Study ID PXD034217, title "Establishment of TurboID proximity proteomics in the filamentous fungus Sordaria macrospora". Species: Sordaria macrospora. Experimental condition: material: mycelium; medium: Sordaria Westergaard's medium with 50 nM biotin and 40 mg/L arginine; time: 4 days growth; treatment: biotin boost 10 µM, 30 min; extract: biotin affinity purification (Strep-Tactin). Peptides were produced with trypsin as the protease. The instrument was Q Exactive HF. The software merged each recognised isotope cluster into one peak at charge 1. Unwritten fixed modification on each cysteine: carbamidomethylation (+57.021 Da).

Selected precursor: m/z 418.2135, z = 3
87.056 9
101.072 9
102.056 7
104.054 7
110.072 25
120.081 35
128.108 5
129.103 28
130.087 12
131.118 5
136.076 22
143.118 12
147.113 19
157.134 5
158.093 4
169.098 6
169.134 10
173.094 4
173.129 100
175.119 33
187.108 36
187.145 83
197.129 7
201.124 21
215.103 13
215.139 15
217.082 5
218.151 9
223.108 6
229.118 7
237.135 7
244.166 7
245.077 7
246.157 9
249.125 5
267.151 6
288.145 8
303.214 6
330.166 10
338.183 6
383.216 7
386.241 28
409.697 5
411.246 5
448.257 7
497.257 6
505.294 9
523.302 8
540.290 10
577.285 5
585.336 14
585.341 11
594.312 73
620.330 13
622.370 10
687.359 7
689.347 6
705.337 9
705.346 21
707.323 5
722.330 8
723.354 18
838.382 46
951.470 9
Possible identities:
1. SLTLDEPNHAR	0.99
Formula: C52H85N17O19; Theoretical neutral mass: 1251.6208 Da; Precursor error: -1.7 ppm; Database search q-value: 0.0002; Protein: 2-oxoglutarate reductase (SMACR_04507, A0A8S8ZX46); Position in protein: 386-396; Order taken from the database: S1-L2
Annotated peaks:
| m/z | ion |
|---|---|
| 175.119 | y1 |
| 246.157 | y2 |
| 383.216 | y3 |
| 497.257 | y4 |
| 594.312 | y5 |
| 723.354 | y6 |
| 838.382 | y7 |
| 951.470 | y8 |
| 201.124 | b2 |
| 158.093 | y1-NH3 |
| 577.285 | y5-NH3 |
| 705.346 | y6-H2O |
| 173.129 | a2 |
| 330.166 | int. TLD |
| 87.056 | immonium N |
| 102.056 | immonium E |
| 110.072 | immonium H |